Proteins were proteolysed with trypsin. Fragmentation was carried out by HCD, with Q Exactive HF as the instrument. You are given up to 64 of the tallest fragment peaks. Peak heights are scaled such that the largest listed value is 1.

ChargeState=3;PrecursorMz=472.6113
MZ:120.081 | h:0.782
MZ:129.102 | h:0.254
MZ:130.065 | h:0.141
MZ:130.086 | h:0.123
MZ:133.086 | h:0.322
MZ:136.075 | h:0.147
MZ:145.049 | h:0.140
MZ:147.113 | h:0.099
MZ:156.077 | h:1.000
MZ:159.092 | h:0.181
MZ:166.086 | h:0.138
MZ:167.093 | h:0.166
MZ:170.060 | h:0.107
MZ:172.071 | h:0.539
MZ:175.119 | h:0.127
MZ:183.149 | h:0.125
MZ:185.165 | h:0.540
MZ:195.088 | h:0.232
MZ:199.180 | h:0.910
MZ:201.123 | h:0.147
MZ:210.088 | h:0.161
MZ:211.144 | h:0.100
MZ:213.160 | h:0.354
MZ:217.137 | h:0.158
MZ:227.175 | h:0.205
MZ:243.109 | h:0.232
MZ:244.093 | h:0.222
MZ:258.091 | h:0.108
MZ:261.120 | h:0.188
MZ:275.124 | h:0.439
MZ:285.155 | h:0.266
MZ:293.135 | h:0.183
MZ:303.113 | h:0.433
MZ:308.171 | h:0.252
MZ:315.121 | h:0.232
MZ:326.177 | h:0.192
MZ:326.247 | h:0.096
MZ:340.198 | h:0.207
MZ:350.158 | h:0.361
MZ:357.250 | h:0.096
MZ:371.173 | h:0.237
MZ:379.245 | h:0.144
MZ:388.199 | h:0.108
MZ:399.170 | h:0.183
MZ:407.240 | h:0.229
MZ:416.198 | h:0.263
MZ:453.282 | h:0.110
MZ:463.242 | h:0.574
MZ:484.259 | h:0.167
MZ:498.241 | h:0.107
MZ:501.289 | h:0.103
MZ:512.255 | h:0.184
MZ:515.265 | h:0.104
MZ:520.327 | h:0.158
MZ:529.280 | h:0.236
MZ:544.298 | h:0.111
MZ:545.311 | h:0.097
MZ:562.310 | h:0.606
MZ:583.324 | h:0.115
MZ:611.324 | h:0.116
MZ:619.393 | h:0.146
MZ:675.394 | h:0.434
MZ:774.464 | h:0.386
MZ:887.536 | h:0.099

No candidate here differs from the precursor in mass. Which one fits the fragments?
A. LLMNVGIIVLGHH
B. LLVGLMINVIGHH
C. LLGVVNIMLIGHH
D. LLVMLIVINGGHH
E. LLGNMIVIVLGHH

E, LLGNMIVIVLGHH. How many b and y ions does each candidate match? 7 for A, 7 for B, 5 for C, 5 for D and 9 for E.

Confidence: very high, 99%
Peaks accounted for:
y1 156.08
a2 199.18
b2 227.18
y2-H2O 275.12
internal LGN 285.16
y2 293.14
internal GNM 303.11
internal LGH 308.17
internal IVI 326.25
y3 350.16
internal VLGH 407.24
internal LGNM 416.20
y4 463.24
a5 501.29
b5-NH3 512.26
b5 529.28
y5 562.31
y6 675.39
y7 774.46